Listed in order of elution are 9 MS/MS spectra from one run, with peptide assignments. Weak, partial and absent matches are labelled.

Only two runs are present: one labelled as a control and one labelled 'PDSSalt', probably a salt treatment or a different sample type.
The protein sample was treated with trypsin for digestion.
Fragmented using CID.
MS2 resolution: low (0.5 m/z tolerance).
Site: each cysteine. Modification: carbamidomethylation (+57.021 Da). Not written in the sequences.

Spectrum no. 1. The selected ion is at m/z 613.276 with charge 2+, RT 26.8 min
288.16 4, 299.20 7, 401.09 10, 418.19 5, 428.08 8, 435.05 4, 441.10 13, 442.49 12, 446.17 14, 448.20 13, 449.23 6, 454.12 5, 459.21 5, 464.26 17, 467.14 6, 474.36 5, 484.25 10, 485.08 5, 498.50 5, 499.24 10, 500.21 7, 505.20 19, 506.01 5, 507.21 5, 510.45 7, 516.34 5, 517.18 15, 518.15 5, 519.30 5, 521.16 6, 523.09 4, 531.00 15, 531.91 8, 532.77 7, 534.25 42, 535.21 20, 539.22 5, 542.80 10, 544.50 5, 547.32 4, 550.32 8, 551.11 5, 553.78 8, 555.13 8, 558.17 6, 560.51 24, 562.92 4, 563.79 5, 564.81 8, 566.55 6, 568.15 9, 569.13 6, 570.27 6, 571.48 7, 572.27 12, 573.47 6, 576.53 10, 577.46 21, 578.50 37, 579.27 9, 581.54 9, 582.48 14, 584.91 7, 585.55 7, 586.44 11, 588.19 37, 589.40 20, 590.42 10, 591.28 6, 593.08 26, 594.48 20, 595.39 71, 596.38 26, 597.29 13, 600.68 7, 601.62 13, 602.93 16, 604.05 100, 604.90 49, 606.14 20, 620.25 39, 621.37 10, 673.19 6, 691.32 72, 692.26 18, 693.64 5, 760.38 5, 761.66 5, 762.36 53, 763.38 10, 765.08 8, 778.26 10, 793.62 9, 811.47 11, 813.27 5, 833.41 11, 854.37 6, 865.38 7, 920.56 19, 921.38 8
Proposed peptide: SAFSAAAN(deam)GSADR - secure, 98%
Peak annotations: 288.16 = b(3)-H2O; 446.17 = b(5)-H2O; 448.20 = y(4); 449.23 = y(4) isotope; 464.26 = b(5); 505.20 = y(5); 506.01 = y(5) isotope; 517.18 = b(6)-H2O; 518.15 = b(6)-H2O isotope; 534.25 = y(11)++; 588.19 = b(7)-H2O; 604.05 = p-H2O++; 620.25 = y(6); 621.37 = y(6) isotope; 691.32 = y(7); 692.26 = y(7) isotope; 760.38 = b(9)-H2O; 762.36 = y(8); 763.38 = y(8) isotope; 778.26 = b(9); 833.41 = y(9); 865.38 = b(10)

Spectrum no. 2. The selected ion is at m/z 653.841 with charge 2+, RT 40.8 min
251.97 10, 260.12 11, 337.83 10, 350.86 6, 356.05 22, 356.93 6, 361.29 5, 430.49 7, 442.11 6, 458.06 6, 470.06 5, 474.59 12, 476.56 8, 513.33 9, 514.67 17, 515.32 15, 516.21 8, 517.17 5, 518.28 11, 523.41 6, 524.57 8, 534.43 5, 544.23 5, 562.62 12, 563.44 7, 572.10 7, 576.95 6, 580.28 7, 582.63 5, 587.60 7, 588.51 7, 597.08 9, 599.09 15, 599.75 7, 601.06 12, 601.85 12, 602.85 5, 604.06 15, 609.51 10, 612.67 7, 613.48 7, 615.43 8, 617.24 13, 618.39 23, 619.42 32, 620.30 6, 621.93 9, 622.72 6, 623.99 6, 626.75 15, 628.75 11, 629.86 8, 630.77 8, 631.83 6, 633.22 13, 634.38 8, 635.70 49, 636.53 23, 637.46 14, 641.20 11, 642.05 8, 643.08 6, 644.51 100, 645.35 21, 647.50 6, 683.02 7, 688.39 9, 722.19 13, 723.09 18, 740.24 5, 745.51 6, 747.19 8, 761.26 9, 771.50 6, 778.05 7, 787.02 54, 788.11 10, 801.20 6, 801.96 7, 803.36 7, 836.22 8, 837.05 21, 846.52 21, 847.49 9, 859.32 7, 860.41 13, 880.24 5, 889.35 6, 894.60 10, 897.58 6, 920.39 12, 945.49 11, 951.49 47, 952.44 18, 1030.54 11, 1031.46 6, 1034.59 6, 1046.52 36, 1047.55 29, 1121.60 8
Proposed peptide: VCTVTQVEELK picked at isotope +1 - secure, 99%
Peak annotations: 260.12 = b(2) or y(2); 361.29 = b(3); 442.11 = b(4)-H2O; 518.28 = y(4); 604.06 = y(10)++; 617.24 = y(5); 644.51 = p-H2O++; 745.51 = y(6); 771.50 = b(7)-NH3; 846.52 = y(7); 847.49 = y(7) isotope; 945.49 = y(8); 1046.52 = y(9); 1047.55 = y(9) isotope

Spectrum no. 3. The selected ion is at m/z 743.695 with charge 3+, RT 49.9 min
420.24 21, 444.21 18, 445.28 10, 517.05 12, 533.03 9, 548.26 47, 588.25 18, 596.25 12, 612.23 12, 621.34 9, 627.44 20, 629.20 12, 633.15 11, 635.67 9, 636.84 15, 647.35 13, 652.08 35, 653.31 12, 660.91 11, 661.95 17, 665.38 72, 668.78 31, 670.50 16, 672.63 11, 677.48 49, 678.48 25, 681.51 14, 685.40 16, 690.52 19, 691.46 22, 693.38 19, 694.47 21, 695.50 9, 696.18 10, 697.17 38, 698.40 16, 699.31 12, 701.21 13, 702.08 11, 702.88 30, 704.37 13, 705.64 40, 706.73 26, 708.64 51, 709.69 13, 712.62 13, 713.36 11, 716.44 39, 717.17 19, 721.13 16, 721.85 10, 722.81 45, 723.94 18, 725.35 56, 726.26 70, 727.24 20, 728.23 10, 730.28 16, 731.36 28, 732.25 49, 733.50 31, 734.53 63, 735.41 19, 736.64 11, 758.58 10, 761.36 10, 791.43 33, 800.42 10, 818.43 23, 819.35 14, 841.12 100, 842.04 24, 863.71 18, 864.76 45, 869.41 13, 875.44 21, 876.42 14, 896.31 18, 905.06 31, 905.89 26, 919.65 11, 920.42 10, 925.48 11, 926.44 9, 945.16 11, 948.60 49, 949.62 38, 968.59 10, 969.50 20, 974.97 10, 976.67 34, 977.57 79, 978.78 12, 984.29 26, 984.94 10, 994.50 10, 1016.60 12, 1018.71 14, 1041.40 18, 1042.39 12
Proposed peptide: SHMQIVQEVEATGGNVGASASR picked at isotope +1 - secure, 99%
Peak annotations: 420.24 = y(4); 548.26 = y(6); 647.35 = y(7); 677.48 = b(12)++; 702.88 = y(15)++; 705.64 = b(13)++; 734.53 = b(14)++; 761.36 = y(8); 791.43 = b(15)++; 818.43 = y(9); 819.35 = y(9) isotope; 841.12 = b(16)++; 869.41 = b(17)++; 875.44 = y(10); 876.42 = y(10) isotope; 905.06 = b(18)++; 948.60 = b(19)++; 976.67 = y(11)

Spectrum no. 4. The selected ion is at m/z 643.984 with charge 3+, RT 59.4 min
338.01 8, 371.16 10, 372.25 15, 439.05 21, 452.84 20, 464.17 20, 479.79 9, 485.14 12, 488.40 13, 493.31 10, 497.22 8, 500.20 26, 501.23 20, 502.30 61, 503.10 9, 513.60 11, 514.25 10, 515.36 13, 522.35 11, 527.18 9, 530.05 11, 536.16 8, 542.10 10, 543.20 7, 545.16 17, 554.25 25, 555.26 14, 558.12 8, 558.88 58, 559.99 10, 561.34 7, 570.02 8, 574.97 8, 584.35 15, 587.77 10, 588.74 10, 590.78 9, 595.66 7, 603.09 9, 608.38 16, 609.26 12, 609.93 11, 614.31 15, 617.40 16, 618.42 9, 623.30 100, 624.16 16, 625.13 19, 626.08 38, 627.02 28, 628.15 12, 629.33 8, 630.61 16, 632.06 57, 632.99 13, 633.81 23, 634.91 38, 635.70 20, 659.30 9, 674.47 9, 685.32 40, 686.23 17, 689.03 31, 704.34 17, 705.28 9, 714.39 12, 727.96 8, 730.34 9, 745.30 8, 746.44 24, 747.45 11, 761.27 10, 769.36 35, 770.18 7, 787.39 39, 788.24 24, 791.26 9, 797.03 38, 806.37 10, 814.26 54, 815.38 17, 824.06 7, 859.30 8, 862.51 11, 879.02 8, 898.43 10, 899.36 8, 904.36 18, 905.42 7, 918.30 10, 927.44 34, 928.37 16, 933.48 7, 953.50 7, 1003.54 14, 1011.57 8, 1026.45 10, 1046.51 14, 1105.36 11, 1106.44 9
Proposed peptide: EHAIAN(deam)GPIVLEMDTYR - favoured, 80%
Peak annotations: 452.84 = b(9)++; 502.30 = b(10)++; 522.35 = b(5); 554.25 = y(4); 558.88 = b(11)++; 561.34 = y(9)-H2O++; 623.30 = b(12)++; 685.32 = y(5); 686.23 = y(5) isotope; 689.03 = b(13)++; 746.44 = b(14)++; 797.03 = y(14)++ or b(15)++; 814.26 = y(6); 815.38 = y(6) isotope; 904.36 = b(9); 905.42 = b(9) isotope; 927.44 = y(7); 928.37 = y(7) isotope; 1003.54 = b(10); 1026.45 = y(8)

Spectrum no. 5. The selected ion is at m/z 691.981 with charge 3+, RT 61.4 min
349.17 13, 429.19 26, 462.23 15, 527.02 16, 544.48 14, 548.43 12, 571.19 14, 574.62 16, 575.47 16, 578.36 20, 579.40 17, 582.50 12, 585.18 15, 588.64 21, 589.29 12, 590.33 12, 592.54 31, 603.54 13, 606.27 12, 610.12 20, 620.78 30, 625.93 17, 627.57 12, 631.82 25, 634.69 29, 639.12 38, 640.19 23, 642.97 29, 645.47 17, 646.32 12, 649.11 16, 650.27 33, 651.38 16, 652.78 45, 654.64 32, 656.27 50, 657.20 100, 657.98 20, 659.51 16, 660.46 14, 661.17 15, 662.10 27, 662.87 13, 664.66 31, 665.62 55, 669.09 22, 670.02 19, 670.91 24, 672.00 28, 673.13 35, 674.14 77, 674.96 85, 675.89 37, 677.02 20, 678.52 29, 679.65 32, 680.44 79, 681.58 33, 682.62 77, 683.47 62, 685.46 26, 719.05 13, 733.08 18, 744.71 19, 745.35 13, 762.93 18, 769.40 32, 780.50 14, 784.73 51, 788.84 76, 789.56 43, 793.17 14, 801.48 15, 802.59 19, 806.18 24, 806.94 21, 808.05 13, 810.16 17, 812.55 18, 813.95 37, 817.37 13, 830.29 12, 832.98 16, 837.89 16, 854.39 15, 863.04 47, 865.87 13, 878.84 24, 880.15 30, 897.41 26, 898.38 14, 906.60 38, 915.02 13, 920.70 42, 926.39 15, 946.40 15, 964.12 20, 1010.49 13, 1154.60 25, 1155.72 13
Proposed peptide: KASGQSEEDMLQCFIDSK picked at isotope +1 - secure, 99%
Peak annotations: 349.17 = y(3); 462.23 = y(4); 571.19 = y(9)++; 652.78 = b(12)++; 733.08 = b(13)++; 769.40 = y(6); 801.48 = y(13)++; 817.37 = b(8); 863.04 = b(15)++; 897.41 = y(7); 898.38 = y(7) isotope; 920.70 = b(16)++; 964.12 = b(17)++ or y(17)-H2O++; 1010.49 = y(8)

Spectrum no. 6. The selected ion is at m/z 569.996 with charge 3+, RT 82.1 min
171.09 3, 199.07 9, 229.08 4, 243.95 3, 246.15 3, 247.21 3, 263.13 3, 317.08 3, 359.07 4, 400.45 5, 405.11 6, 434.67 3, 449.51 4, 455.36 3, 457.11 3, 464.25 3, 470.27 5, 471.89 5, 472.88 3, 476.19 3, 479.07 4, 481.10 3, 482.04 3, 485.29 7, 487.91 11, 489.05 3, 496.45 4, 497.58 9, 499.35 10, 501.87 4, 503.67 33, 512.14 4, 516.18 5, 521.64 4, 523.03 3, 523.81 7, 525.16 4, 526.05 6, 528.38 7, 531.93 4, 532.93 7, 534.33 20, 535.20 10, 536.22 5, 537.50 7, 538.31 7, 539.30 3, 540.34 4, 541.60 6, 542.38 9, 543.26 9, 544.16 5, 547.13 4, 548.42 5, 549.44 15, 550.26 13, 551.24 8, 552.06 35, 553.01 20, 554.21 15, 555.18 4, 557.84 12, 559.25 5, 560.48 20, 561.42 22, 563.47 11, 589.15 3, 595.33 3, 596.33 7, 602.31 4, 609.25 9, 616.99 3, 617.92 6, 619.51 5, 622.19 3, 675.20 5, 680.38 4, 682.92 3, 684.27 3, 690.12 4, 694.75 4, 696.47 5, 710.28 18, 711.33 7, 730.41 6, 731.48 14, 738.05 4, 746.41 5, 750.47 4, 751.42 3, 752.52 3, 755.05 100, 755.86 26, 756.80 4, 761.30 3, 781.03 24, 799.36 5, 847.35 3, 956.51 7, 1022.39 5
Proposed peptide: VVPSIAIAFVTYEAVK picked at isotope +1 - secure, 99%
Peak annotations: 199.07 = b(2); 246.15 = y(2); 317.08 = y(3); 499.35 = b(10)++; 609.25 = y(5); 680.38 = b(7); 710.28 = y(6); 711.33 = y(6) isotope; 731.48 = b(14)++; 755.05 = y(14)++; 781.03 = b(15)++; 956.51 = y(8)

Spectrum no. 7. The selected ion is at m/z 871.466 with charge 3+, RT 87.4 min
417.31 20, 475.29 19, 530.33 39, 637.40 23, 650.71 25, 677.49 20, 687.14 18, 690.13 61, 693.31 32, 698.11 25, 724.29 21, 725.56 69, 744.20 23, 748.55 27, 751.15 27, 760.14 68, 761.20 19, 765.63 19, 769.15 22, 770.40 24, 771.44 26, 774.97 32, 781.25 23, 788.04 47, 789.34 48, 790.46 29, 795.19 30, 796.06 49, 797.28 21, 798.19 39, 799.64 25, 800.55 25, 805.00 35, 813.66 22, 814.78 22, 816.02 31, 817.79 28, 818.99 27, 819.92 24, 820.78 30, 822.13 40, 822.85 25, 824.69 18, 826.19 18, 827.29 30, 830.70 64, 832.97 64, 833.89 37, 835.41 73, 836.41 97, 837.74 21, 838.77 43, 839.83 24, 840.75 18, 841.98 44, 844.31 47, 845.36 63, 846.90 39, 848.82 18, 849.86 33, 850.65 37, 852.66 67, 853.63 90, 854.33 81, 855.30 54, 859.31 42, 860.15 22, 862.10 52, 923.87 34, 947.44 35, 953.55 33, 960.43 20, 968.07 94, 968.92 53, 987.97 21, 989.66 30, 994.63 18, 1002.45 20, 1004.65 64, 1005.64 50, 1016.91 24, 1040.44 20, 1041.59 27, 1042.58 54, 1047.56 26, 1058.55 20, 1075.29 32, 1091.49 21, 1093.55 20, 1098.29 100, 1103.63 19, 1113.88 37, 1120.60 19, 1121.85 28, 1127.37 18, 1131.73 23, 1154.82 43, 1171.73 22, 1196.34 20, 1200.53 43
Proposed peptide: VAVVGGGPAGASAAEALASAGAQAFLLER picked at isotope +1 - secure, 99%
Peak annotations: 417.31 = y(3); 530.33 = y(4); 637.40 = b(8); 677.49 = y(5); 690.13 = b(17)++; 725.56 = b(18)++; 748.55 = y(6); 769.15 = b(19)++; 832.97 = b(21)++; 836.41 = b(11); 845.36 = y(17)++; 947.44 = y(8); 968.07 = b(24)++; 987.97 = y(21)++; 994.63 = b(13); 1004.65 = y(9); 1005.64 = y(9) isotope; 1041.59 = b(25)++; 1058.55 = y(10)-NH3; 1093.55 = y(24)++; 1098.29 = b(26)++; 1154.82 = b(27)++; 1171.73 = y(26)++

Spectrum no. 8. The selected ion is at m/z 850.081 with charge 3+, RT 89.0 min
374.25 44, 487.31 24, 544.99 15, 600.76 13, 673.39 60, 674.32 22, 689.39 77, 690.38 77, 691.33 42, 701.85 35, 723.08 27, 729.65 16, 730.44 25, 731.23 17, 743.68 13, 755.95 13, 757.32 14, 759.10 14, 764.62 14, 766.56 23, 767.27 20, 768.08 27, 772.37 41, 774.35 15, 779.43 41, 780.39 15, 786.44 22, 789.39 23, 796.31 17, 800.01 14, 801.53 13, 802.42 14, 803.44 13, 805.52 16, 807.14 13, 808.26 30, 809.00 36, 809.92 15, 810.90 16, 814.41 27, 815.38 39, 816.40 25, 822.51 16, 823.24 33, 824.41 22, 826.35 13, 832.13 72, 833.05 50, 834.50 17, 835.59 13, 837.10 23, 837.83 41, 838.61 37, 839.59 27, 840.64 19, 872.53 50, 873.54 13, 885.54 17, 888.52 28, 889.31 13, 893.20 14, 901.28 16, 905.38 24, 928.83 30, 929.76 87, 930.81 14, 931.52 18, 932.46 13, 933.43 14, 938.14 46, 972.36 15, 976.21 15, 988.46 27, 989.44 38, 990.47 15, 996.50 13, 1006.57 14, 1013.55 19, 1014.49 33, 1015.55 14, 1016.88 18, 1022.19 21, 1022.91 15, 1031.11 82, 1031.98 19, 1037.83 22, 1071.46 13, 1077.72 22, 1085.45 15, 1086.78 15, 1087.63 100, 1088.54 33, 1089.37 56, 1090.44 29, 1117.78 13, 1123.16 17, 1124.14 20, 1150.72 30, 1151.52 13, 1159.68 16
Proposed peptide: EAINSCTEALSIDEELVDALAQR picked at isotope +1 - probable, 90%
Peak annotations: 374.25 = y(3); 487.31 = y(4); 673.39 = y(6); 674.32 = y(6) isotope; 767.27 = b(14)++; 772.37 = y(7); 786.44 = y(14)++; 832.13 = b(15)++; 885.54 = y(8); 888.52 = b(16)++; 905.38 = b(8); 938.14 = b(17)++; 976.21 = b(9); 1014.49 = y(9); 1015.55 = y(9) isotope; 1016.88 = y(18)++; 1031.11 = b(19)++; 1071.46 = b(10)-H2O; 1087.63 = b(20)++; 1089.37 = b(10); 1090.44 = b(10) isotope; 1117.78 = y(20)++; 1123.16 = b(21)++

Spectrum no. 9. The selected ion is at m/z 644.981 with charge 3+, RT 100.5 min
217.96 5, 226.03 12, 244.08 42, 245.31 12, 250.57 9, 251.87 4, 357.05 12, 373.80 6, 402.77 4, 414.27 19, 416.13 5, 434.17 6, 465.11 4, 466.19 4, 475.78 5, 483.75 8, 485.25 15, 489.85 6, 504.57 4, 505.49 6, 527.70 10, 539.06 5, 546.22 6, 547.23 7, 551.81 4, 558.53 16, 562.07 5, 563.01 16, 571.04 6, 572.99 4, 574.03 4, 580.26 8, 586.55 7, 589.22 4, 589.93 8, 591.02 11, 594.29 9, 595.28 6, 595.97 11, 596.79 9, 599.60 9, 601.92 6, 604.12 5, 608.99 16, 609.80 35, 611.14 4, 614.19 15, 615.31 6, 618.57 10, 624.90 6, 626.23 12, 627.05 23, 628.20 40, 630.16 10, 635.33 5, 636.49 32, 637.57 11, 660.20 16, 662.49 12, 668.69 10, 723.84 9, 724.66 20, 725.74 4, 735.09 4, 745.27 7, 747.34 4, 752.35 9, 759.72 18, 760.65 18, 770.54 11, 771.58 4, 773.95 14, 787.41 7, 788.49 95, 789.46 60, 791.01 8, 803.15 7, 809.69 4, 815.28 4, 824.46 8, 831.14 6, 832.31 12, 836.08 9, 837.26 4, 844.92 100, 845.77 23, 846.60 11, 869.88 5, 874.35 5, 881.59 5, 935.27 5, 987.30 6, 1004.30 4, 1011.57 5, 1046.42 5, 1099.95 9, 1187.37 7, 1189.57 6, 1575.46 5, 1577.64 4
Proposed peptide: DPGAAM(ox)MLAELAMEAGLPK picked at isotope +1 - uncertain, 45%; DPGAAMM(ox)LAELAMEAGLPK picked at isotope +1 - uncertain, 45%
Peak annotations under the best match: 226.03 = y(2)-H2O; 244.08 = y(2); 357.05 = y(3); 414.27 = y(4); 465.11 = y(9)++; 485.25 = y(5); 558.53 = b(11)++; 594.29 = b(12)++; 614.19 = y(6); 615.31 = y(6) isotope; 660.20 = b(13)++; 724.66 = b(14)++; 745.27 = y(7); 759.72 = b(15)++; 760.65 = y(14)++; 788.49 = b(16)++; 803.15 = b(8); 832.31 = y(16)++; 836.08 = b(17)-H2O++; 844.92 = b(17)++; 874.35 = b(9); 1187.37 = b(12)